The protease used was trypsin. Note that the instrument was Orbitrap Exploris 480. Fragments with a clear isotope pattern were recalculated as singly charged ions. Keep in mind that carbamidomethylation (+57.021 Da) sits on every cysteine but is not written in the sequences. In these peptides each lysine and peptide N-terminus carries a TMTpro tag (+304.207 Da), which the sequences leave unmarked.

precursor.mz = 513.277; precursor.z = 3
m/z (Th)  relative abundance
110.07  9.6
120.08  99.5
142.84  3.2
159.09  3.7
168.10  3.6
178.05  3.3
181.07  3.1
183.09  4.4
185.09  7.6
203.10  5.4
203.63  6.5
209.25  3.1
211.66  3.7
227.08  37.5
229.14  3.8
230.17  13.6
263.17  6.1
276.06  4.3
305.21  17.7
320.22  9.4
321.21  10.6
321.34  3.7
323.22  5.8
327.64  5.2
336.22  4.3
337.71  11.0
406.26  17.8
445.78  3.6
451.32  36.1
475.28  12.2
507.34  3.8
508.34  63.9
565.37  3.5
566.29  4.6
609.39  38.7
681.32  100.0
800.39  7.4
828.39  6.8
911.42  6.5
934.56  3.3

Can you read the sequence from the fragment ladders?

Charge 3+ and m/z 513.277 put the neutral mass of the precursor at 1536.809 Da.

y series, C-terminal residue first, counted from water plus a proton (19.018):
y1 451.32: +432.30 = K(+304.21)
y2 508.34: +57.02 = G
y3 609.39: +101.05 = T
From the last y ion to the intact peptide (MH+): 928.43 = residues left unassigned

Stepping through the b ions from the N-terminus, beginning from a proton (1.007):
b1 406.26: +405.25 = T with the terminal +304.21
b2 566.29: +160.03 = C(+57.02)
b3 681.32: +115.03 = D
b4 828.39: +147.07 = F

Between the cleavages of b 828.39 and y 609.39, by the precursor mass: 101.04 = T

The sequence assigned to this spectrum is TCDFTTGK, and its computed mass is 1536.810 Da.

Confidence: 0.99
Fragment matches: Imm-F 120.08, internal TT-H2O 185.09, internal TT 203.10, internal CD 276.06, tag ion 305.21, b1 406.26, y1 451.32, y2 508.34, b2 566.29, y3 609.39, b3 681.32, a4 800.39, b4 828.39, b5-H2O 911.42